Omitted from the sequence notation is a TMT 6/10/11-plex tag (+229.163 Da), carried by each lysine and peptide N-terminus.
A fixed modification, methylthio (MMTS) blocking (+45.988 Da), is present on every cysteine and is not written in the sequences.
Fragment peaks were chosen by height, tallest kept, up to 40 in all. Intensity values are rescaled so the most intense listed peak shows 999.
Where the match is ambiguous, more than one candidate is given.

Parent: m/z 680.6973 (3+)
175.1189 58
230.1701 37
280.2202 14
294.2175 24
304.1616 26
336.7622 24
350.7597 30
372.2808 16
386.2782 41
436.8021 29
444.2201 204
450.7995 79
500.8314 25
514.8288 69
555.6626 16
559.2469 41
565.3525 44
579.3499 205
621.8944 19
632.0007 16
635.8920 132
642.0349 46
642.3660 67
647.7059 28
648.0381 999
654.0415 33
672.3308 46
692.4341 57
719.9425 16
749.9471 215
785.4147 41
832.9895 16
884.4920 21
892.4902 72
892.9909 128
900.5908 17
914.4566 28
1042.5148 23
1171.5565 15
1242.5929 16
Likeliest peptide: KIAEQELLDAS(ph)ER (99%)
Calculated mass: 2039.0706 Da; Error: -0.3 ppm; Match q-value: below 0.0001; Neutral mass: 2039.070 Da
Peak identities: 648.0381 -> prec-98(3+), 749.9471 -> b9(2+), 579.3499 -> b6(2+), 444.2201 -> y4-98, 635.8920 -> b7(2+), 450.7995 -> b4(2+), 514.8288 -> b5(2+), 175.1189 -> y1, 692.4341 -> b8(2+), 672.3308 -> y6-98, 386.2782 -> b3(2+), 559.2469 -> y5-98, 785.4147 -> y7-98, 230.1701 -> whole tag, 350.7597 -> b2(2+), 914.4566 -> y8-98, 304.1616 -> y2, 294.2175 -> b1(2+), 1042.5148 -> y9-98, 884.4920 -> b12-98(2+), 900.5908 -> b4, 1242.5929 -> y11-98, 1171.5565 -> y10-98

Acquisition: The biological source of the sample is Mus musculus. The sample: strain: C57BL/6J; material: quadriceps muscle; extract: TiO2 phosphopeptide enrichment (acetyl-lysine flow-through); sex: male; mixed groups: young, aged, aged + Corylin, pooled reference. Digestion: trypsin. Analysis was carried out on Orbitrap Fusion Lumos.